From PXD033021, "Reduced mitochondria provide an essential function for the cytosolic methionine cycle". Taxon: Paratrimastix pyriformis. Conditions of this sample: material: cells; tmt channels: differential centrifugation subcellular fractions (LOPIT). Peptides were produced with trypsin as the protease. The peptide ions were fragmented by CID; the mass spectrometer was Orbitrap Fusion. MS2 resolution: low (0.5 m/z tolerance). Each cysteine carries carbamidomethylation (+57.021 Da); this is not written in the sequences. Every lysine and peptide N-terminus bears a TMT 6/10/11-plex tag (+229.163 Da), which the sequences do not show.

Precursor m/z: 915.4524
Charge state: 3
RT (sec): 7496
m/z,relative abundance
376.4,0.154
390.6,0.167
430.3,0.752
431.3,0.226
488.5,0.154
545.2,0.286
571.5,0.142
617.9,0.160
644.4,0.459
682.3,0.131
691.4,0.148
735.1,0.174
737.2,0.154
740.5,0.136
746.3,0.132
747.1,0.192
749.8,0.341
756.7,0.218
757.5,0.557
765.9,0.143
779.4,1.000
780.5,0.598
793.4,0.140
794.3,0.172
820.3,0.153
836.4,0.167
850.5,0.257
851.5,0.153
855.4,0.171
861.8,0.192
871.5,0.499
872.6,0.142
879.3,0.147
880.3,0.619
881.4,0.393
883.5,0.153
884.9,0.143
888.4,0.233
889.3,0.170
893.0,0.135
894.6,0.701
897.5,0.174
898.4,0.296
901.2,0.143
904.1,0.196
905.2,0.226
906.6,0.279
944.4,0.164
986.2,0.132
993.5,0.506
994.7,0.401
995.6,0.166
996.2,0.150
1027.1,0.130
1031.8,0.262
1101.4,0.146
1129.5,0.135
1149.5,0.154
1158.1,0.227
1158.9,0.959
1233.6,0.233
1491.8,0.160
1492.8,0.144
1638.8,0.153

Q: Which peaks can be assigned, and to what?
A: y4 at 430.3, y5 at 545.2, y6 at 682.3, y7 at 779.4, y8 at 880.3, y9 at 993.5, y13 2+ at 756.7, b4 at 644.4, b5 at 757.5, b6 at 871.5, b9 at 1233.6, b11 at 1491.8, b11 2+ at 746.3, b12 at 1638.8, b18 2+ at 1158.1, y4 M+1 at 431.3, y7 M+1 at 780.5, b6 M+1 at 872.6, y8 M+1 at 881.4, b11 M+1 at 1492.8

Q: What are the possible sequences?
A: DLSVLNCSDEEFILTPHDPASR (0.99)